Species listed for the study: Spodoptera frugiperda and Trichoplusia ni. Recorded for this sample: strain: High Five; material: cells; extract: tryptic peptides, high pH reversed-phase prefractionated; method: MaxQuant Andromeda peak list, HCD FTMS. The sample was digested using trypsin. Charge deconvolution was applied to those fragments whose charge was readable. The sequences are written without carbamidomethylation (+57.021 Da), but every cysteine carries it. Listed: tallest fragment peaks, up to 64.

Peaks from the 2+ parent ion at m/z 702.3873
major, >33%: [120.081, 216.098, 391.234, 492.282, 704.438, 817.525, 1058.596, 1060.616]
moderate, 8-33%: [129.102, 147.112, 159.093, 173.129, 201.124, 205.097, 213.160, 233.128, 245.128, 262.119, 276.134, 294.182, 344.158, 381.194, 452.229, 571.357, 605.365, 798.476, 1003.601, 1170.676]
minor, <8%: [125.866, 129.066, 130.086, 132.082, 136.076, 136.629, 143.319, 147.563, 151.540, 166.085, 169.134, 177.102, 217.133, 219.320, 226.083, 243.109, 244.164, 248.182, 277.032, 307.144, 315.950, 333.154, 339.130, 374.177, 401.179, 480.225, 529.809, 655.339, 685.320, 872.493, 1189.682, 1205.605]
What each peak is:
147.112 y(1) +K
294.182 y(2) +F
391.234 y(3) +P
492.282 y(4) +T
605.365 y(5) +I
704.438 y(6) +V
817.525 y(7) +L
1003.601 y(8) +W
1060.616 y(9) +G
216.098 b(2) +TN
344.158 b(3) +Q
401.179 b(4) +G
129.102 y(1)-H2O
130.086 y(1)-NH3
1170.676 y(10)-H2O
213.160 internal LV
217.133 internal PF-CO
243.109 internal NQ
245.128 internal PF
120.081 immonium F
159.093 immonium W
ID: TNQGWLVITPFK
Assignment confidence: 99%
Other contenders: none in contention
Modifications: none
Monoisotopic mass: 1402.7609 Da
Error: -0.6 ppm
Matched intensity: 63%
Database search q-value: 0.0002
From protein: SURF1-like protein (LOC113494012, A0A7E5VHY5)
Precursor neutral mass: 1402.760 Da
Stretches of unproven order: T1-N2